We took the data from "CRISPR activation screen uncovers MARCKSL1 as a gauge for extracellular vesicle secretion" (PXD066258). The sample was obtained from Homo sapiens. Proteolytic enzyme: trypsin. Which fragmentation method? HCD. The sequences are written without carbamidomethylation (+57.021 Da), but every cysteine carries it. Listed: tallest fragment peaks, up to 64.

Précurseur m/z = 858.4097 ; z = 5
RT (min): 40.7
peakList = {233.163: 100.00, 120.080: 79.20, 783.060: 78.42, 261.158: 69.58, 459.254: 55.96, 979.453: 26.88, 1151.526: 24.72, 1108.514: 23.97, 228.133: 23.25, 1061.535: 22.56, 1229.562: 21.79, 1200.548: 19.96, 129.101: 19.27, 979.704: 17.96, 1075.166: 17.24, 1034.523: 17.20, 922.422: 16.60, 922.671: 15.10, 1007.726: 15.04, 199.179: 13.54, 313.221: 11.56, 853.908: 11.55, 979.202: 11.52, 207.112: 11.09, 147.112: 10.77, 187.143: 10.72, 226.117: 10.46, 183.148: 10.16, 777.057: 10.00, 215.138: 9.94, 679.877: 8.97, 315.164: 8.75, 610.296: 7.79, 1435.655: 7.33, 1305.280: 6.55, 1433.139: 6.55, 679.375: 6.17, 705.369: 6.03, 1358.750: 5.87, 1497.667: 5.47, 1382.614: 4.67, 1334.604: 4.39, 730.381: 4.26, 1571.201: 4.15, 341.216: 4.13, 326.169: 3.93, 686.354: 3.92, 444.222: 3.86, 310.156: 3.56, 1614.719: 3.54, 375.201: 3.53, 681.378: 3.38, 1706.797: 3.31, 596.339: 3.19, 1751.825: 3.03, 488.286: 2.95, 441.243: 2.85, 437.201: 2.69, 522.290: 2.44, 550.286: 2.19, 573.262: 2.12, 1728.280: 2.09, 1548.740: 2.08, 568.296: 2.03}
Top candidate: LFIGGLSFETTDESLRSHFEQWGTLTDCVVMRDPNTK at M+1 (0.75); LFIGGLSFETTDESLRSHFEQ[Deamidated]WGTLTDCVVMRDPNTK (0.05); LFIGGLSFETTDESLR[Deamidated]SHFEQWGTLTDCVVMRDPNTK (0.05); something unlisted (0.15)
Explained peaks (best match): 120.080 [F immonium], 129.101 [y1-H2O], 147.112 [y1], 187.143 [internal TL-CO], 215.138 [internal TL], 228.133 [internal IGG], 233.163 [a2], 261.158 [b2], 315.164 [internal GGLS], 341.216 [internal IGGL], 375.201 [internal FIGG], 441.243 [y4-H2O], 459.254 [y4], 488.286 [b5], 610.296 [y10(2+)], 730.381 [y6], 853.908 [y15(2+)], 1108.514 [y28(3+)], 1151.526 [y29(3+)], 1200.548 [y30(3+)], 1229.562 [y31(3+)], 1334.604 [y11], 1435.655 [y12], 1548.740 [y13], 1706.797 [y15]